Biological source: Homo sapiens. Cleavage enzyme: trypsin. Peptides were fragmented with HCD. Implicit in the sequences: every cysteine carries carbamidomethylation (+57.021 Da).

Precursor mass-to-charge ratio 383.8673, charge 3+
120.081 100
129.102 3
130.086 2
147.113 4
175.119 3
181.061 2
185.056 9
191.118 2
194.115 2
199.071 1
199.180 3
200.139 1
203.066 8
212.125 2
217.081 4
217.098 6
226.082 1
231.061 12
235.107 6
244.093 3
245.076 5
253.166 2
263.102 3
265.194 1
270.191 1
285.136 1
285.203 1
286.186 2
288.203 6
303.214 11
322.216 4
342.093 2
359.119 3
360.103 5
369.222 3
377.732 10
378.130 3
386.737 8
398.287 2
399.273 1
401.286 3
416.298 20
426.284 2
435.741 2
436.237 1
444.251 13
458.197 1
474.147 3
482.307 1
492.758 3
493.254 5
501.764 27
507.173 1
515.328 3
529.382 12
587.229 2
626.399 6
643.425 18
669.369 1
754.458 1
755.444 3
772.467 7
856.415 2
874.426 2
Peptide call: FDDENLIRK
Estimated confidence: very strong
Mods: none | Chemical formula: C50H80N14O17 | Observed mass: 1148.580 Da | Stretches of unproven order: none
Annotation: 120.081 is imm. F | 129.102 is y1-18 | 130.086 is y1-17 | 147.113 is y1 | 200.139 is y3-17(2+) | 203.066 is internal-DD-28 | 217.081 is internal-DE-28 | 226.082 is internal-EN-18 | 231.061 is internal-DD | 235.107 is a2 | 244.093 is internal-EN | 245.076 is internal-DE | 263.102 is b2 | 265.194 is y4(2+) | 270.191 is internal-IR | 285.203 is y2-18 | 286.186 is y2-17 | 303.214 is y2 | 322.216 is y5(2+) | 342.093 is internal-DDE-18 | 359.119 is internal-DEN | 360.103 is internal-DDE | 377.732 is y6-18(2+) | 378.130 is b3 | 386.737 is y6(2+) | 398.287 is y3-18 | 399.273 is y3-17 | 416.298 is y3 | 435.741 is y7-17(2+) | 444.251 is y7(2+) | 474.147 is internal-DDEN | 492.758 is y8-18(2+) | 493.254 is y8-17(2+) | 501.764 is y8(2+) | 507.173 is b4 | 529.382 is y4 | 626.399 is y5-17 | 643.425 is y5 | 754.458 is y6-18 | 755.444 is y6-17 | 772.467 is y6